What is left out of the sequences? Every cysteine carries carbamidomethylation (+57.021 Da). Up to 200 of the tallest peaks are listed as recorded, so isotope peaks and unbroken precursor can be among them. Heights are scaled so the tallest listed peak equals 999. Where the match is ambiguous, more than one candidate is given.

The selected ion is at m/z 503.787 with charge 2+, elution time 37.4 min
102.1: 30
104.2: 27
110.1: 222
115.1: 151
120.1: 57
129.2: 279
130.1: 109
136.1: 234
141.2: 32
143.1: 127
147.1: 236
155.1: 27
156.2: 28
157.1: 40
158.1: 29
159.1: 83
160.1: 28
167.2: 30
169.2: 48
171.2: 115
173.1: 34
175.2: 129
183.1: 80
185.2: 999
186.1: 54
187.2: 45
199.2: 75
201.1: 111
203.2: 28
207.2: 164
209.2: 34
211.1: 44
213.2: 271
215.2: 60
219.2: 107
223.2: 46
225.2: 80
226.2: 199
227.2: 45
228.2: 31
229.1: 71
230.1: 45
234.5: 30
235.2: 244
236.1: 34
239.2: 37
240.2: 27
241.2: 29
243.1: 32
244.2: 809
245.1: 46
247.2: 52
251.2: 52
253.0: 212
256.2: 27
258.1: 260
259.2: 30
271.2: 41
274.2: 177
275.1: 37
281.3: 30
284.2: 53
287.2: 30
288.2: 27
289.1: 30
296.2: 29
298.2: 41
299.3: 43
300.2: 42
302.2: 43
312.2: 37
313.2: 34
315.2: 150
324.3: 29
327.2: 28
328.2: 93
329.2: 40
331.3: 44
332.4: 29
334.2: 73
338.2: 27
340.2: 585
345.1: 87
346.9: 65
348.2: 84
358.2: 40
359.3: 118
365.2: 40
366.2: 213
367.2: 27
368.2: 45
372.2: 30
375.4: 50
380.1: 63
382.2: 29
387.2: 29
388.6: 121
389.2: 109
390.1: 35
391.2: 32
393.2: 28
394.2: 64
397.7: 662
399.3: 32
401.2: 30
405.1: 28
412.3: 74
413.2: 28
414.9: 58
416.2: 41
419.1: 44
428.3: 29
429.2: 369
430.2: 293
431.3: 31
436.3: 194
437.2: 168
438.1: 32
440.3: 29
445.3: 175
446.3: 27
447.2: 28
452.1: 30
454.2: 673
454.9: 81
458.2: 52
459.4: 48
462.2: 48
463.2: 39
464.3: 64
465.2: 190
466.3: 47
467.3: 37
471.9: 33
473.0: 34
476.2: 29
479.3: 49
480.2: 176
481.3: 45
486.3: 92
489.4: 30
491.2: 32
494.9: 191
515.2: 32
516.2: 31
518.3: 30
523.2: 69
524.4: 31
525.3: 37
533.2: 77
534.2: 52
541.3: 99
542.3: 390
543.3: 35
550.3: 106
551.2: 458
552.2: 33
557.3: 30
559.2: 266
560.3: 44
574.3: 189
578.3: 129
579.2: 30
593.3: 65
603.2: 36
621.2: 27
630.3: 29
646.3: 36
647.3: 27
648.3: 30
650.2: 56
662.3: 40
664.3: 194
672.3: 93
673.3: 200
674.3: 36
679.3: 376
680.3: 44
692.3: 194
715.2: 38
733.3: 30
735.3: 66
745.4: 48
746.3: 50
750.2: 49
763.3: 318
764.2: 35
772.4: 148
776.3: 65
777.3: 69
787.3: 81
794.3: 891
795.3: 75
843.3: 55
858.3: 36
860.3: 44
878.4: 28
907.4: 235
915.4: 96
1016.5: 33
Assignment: VLDHINAPK, 99%
PTMs: none
Formula: C45H75N13O13
Monoisotopic mass: 1005.5607 Da
Bonds covered: 8 of 8
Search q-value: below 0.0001
Protein match: Putative thymidylate kinase (SPN3US_0100, G5DEJ3)
Annotation:
147.1 → y(1)
244.2 → y(2)
315.2 → y(3)
429.2 → y(4)
542.3 → y(5)
679.3 → y(6)
340.2 → y(6) 2+
794.3 → y(7)
397.7 → y(7) 2+
907.4 → y(8)
454.2 → y(8) 2+
213.2 → b(2)
328.2 → b(3)
465.2 → b(4)
578.3 → b(5)
692.3 → b(6)
763.3 → b(7)
226.2 → y(2)-H2O
185.2 → a(2)
494.9 → p-H2O 2+
110.1 → imm H
466.3 → b(4) iso1
543.3 → y(5) iso1
579.2 → b(5) iso1
680.3 → y(6) iso1
764.2 → b(7) iso1
795.3 → y(7) iso1

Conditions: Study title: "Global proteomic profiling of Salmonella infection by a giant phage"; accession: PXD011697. Sample source (organism): Salmonella phage SPN3US. Experimental condition: material: cells; medium: M9CA medium with glucose. The proteins underwent trypsin digestion. MS instrument: Orbitrap Fusion Lumos. Fragment masses are of low resolution, good to about 0.5 m/z.